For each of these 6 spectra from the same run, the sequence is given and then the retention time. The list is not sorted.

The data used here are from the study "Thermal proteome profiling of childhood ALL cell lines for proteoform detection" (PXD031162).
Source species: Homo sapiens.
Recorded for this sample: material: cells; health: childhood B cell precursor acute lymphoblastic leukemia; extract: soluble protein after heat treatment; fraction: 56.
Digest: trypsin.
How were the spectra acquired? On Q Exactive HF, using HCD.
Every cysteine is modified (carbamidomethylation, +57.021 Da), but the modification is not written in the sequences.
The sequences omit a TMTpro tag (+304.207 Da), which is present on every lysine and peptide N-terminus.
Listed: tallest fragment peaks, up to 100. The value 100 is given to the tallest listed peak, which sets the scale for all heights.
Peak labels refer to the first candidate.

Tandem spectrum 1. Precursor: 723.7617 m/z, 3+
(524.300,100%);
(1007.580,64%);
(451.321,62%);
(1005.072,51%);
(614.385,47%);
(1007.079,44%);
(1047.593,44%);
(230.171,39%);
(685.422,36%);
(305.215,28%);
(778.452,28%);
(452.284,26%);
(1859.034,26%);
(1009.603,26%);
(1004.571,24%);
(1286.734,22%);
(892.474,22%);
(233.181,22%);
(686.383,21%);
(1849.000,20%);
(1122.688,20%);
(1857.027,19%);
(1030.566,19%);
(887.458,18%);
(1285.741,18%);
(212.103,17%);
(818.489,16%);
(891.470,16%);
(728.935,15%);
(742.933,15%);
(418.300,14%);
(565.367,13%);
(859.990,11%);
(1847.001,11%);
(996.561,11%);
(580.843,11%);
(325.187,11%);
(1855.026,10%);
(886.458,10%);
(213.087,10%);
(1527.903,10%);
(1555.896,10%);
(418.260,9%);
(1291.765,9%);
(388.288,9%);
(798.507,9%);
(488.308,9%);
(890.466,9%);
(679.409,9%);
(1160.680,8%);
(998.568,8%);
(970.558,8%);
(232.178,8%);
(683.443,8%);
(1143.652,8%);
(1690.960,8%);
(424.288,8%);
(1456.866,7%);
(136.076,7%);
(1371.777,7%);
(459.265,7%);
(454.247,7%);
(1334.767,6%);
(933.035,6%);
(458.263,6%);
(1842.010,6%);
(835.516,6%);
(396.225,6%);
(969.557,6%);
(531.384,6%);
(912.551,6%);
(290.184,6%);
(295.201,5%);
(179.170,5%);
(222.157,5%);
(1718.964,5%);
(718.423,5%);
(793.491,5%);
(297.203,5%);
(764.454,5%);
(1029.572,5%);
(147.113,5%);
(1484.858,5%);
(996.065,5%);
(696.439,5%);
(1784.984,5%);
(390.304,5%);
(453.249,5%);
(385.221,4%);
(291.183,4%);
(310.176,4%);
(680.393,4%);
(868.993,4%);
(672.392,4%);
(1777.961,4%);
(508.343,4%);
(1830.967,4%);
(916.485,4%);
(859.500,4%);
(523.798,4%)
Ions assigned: {"451.321": "y1", "614.385": "y2", "685.422": "y3", "798.507": "y4", "912.551": "y5", "1009.603": "y6", "1122.688": "y7", "1334.767": "y9", "859.500": "y12++", "452.284": "b1", "565.367": "b2", "679.409": "b3", "835.516": "b4", "418.260": "b4++", "1047.593": "b6", "524.300": "b6++", "1160.680": "b7", "580.843": "b7++", "1371.777": "b9", "1484.858": "b10", "742.933": "b10++", "1555.896": "b11", "778.452": "b11++", "1718.964": "b12", "859.990": "b12++", "818.489": "b4-NH3", "1030.566": "b6-NH3", "1143.652": "b7-NH3", "424.288": "a1", "1456.866": "a10", "1527.903": "a11", "1690.960": "a12", "212.103": "internal PN", "213.087": "internal PD", "325.187": "internal LPN", "396.225": "internal PNLA", "136.076": "Y immonium", "305.215": "tag ion"}
Possible identities:
1) FLNRPDLPNLAYK	firm, 99%
RT (min): 45.3

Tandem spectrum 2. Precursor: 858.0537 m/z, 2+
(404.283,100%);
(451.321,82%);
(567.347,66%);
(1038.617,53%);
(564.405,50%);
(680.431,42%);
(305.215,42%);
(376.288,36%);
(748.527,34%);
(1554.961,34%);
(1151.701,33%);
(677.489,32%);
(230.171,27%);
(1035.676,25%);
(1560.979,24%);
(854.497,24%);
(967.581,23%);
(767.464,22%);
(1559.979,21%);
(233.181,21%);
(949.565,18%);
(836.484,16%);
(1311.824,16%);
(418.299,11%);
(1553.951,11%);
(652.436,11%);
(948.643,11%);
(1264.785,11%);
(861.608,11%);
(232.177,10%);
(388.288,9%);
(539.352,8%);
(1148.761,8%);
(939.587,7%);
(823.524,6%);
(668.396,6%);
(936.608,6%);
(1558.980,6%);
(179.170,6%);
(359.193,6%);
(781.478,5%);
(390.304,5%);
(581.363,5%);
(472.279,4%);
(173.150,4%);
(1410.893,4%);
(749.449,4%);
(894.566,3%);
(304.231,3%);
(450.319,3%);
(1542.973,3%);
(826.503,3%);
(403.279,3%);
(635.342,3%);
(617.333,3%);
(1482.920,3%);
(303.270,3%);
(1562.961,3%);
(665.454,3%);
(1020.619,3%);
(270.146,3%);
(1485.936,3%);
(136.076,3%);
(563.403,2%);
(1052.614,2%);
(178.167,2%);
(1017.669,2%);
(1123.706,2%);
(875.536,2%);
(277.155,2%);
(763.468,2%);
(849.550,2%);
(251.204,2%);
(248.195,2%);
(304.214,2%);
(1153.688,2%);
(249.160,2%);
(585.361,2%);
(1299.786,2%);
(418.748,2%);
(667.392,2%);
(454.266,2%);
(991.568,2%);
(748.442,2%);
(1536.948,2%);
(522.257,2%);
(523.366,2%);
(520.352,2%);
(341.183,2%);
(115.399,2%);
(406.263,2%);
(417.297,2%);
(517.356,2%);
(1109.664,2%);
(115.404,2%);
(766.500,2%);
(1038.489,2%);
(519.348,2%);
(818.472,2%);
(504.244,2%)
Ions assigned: {"451.321": "y1", "564.405": "y2", "677.489": "y3", "748.527": "y4", "861.608": "y5", "948.643": "y6", "1035.676": "y7", "1148.761": "y8", "1311.824": "y9", "404.283": "b1", "567.347": "b2", "680.431": "b3", "767.464": "b4", "854.497": "b5", "967.581": "b6", "1038.617": "b7", "1151.701": "b8", "1264.785": "b9", "1017.669": "y7-H2O", "749.449": "b4-H2O", "836.484": "b5-H2O", "949.565": "b6-H2O", "376.288": "a1", "539.352": "a2", "652.436": "a3", "826.503": "a5", "939.587": "a6", "1123.706": "a8", "249.160": "internal YI-CO", "277.155": "internal YI", "359.193": "internal SSLA", "136.076": "Y immonium", "305.215": "tag ion"}
Possible identities:
1) VYISSLALLK	firm, 99%
RT (min): 55.3

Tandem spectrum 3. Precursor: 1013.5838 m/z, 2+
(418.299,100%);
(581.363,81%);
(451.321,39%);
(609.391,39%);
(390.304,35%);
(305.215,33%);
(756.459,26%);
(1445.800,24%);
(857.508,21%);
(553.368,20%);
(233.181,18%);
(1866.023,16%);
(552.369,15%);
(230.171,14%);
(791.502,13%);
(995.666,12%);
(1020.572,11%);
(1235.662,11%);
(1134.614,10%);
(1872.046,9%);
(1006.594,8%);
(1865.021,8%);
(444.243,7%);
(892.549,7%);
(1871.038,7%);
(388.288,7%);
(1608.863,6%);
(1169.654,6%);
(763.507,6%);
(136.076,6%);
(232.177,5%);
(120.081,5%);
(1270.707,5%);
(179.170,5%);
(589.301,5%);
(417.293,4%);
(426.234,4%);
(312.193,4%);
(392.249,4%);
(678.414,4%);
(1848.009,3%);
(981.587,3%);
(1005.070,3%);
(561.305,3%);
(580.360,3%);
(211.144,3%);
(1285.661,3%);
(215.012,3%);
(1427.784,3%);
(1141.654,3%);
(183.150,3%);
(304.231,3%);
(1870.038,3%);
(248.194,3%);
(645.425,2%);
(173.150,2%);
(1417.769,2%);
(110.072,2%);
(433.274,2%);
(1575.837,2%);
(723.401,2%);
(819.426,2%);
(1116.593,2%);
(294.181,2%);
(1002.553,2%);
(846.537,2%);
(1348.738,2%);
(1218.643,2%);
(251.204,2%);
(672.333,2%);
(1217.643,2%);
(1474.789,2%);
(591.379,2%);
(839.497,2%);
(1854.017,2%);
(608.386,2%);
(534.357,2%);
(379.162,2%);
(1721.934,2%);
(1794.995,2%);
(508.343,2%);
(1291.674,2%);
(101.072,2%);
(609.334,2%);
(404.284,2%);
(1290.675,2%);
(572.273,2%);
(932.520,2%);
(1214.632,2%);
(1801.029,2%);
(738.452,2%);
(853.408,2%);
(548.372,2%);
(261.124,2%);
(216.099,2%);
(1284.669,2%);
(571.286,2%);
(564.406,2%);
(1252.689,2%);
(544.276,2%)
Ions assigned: {"451.321": "y1", "552.369": "y2", "609.391": "y3", "756.459": "y4", "857.508": "y5", "1020.572": "y6", "1134.614": "y7", "1235.662": "y8", "1348.738": "y9", "1445.800": "y10", "723.401": "y10++", "1608.863": "y11", "418.299": "b1", "581.363": "b2", "678.414": "b3", "791.502": "b4", "892.549": "b5", "1006.594": "b6", "1169.654": "b7", "1270.707": "b8", "1417.769": "b9", "1474.789": "b10", "1575.837": "b11", "534.357": "y2-H2O", "591.379": "y3-H2O", "738.452": "y4-H2O", "839.497": "y5-H2O", "1002.553": "y6-H2O", "1217.643": "y8-H2O", "1218.643": "y8-NH3", "609.334": "y8-H2O++", "1427.784": "y10-H2O", "1252.689": "b8-H2O", "390.304": "a1", "553.368": "a2", "763.507": "a4", "1141.654": "a7", "1005.070": "p-NH3++", "183.150": "internal PL-CO", "211.144": "internal PL", "216.099": "internal TN", "261.124": "internal YP", "294.181": "internal PLT-H2O", "312.193": "internal PLT", "379.162": "internal TNY", "426.234": "internal PLTN", "589.301": "internal PLTNY", "120.081": "F immonium", "136.076": "Y immonium", "305.215": "tag ion"}
Possible identities:
1) LYPLTNYTFGTK	firm, 99%
RT (min): 51.4

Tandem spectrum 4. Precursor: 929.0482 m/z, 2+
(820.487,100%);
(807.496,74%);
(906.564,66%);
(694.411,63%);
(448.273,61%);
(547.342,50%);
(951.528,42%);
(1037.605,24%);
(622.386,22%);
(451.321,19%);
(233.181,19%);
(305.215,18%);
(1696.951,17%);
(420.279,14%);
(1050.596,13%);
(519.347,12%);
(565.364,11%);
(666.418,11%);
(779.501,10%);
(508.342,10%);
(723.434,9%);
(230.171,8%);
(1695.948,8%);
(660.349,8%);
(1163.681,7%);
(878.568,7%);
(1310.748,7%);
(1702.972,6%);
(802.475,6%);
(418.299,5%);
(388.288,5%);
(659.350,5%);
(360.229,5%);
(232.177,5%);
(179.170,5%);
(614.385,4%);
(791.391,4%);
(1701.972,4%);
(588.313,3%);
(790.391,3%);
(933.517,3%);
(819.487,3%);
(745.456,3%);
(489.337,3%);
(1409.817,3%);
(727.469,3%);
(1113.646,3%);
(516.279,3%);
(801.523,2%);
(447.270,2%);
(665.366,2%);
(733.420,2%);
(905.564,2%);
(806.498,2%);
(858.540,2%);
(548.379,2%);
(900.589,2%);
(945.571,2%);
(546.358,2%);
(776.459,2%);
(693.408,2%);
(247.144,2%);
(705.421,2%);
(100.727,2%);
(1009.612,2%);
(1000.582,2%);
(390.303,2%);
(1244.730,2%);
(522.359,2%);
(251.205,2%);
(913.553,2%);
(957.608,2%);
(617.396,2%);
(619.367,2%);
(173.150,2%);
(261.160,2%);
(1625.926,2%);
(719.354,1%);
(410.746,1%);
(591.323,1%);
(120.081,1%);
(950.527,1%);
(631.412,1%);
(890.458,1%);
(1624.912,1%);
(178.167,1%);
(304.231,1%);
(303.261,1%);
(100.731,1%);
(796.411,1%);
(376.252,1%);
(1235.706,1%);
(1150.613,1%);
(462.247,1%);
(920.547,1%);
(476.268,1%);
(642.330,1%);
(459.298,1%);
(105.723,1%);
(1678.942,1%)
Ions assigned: {"451.321": "y1", "508.342": "y2", "565.364": "y3", "622.386": "y4", "723.434": "y5", "820.487": "y6", "410.746": "y6++", "951.528": "y7", "476.268": "y7++", "1050.596": "y8", "1163.681": "y9", "1310.748": "y10", "1409.817": "y11", "448.273": "b1", "547.342": "b2", "694.411": "b3", "807.496": "b4", "906.564": "b5", "1037.605": "b6", "1235.706": "b8", "802.475": "y6-H2O", "933.517": "y7-H2O", "420.279": "a1", "519.347": "a2", "666.418": "a3", "779.501": "a4", "878.568": "a5", "1009.612": "a6", "247.144": "internal VF", "261.160": "internal FL", "360.229": "internal VFL", "459.298": "internal VFLV", "120.081": "F immonium", "305.215": "tag ion"}
Possible identities:
1) E[Methyl]VFLVMPTGGGK	good, 90%
RT (min): 53.2

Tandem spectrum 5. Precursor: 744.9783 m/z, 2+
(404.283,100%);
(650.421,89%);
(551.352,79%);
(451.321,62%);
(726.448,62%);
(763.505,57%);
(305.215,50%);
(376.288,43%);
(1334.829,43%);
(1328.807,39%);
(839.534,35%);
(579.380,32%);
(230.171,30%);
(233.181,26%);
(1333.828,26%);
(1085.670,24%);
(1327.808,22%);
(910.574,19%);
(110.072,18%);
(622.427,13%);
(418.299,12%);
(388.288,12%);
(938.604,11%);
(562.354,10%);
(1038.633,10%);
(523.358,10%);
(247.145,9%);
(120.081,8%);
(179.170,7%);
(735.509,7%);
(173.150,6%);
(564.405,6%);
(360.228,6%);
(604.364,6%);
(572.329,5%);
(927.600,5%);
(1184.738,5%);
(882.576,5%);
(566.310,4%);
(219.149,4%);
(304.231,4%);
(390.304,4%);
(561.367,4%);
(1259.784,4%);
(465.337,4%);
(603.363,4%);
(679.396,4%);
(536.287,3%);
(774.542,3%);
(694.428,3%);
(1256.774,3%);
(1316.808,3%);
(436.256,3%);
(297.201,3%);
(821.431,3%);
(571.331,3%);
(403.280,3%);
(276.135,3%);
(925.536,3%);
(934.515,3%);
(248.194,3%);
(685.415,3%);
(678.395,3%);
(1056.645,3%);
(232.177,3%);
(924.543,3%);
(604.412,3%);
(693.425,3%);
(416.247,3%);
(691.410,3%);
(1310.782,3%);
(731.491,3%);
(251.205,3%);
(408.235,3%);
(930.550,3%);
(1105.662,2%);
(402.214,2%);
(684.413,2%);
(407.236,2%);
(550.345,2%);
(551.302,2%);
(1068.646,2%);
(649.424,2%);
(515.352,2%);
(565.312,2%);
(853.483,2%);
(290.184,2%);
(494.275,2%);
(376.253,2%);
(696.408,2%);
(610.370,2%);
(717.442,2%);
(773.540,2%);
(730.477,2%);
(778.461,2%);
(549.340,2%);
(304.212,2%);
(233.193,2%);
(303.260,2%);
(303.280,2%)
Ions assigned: {"451.321": "y1", "579.380": "y2", "726.448": "y3", "839.534": "y4", "938.604": "y5", "1085.670": "y6", "404.283": "b1", "551.352": "b2", "650.421": "b3", "763.505": "b4", "910.574": "b5", "1038.633": "b6", "561.367": "y2-H2O", "562.354": "y2-NH3", "1068.646": "y6-NH3", "376.288": "a1", "523.358": "a2", "622.427": "a3", "735.509": "a4", "882.576": "a5", "219.149": "internal FV-CO", "247.145": "internal FV", "276.135": "internal FQ", "360.228": "internal FVI", "120.081": "F immonium", "305.215": "tag ion"}
Possible identities:
1) VFVIFQK	firm, 99%
RT (min): 53.4

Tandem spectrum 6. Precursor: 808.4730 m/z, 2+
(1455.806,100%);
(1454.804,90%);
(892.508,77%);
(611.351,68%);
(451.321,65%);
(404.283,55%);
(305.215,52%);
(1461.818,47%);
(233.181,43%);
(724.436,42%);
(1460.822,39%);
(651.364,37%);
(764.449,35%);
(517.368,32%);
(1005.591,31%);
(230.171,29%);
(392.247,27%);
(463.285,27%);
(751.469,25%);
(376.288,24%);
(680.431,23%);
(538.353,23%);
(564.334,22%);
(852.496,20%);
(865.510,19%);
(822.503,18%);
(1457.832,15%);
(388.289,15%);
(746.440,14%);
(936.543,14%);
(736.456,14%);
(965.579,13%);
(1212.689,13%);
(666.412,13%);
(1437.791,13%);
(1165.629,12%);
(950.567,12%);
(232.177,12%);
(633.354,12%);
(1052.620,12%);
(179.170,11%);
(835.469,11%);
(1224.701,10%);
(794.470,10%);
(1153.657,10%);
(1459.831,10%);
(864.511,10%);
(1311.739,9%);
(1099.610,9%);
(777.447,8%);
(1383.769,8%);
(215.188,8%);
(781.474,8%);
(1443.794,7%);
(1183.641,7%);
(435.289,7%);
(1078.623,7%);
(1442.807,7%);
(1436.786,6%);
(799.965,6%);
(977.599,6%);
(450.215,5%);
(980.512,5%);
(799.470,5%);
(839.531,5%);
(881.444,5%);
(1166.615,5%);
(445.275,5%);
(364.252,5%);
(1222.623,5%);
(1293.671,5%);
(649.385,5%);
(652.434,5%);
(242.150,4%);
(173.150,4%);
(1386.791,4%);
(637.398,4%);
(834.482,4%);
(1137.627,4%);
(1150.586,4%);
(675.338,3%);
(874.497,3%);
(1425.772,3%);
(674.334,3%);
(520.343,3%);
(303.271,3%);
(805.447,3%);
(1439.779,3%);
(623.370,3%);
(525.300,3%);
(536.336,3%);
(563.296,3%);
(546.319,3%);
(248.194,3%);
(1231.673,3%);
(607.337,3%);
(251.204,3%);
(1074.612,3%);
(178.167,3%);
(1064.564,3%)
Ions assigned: {"451.321": "y1", "611.351": "y2", "724.436": "y3", "852.496": "y4", "965.579": "y5", "1052.620": "y6", "1153.657": "y7", "1224.701": "y8", "392.247": "b1", "463.285": "b2", "564.334": "b3", "651.364": "b4", "764.449": "b5", "892.508": "b6", "1005.591": "b7", "1165.629": "b8", "834.482": "y4-H2O", "835.469": "y4-NH3", "445.275": "b2-H2O", "546.319": "b3-H2O", "633.354": "b4-H2O", "746.440": "b5-H2O", "874.497": "b6-H2O", "364.252": "a1", "435.289": "a2", "536.336": "a3", "623.370": "a4", "736.456": "a5", "864.511": "a6", "977.599": "a7", "1137.627": "a8", "799.470": "p-H2O++", "799.965": "p-NH3++", "305.215": "tag ion"}
Possible identities:
1) SATSLQICK	firm, 99%
RT (min): 35.5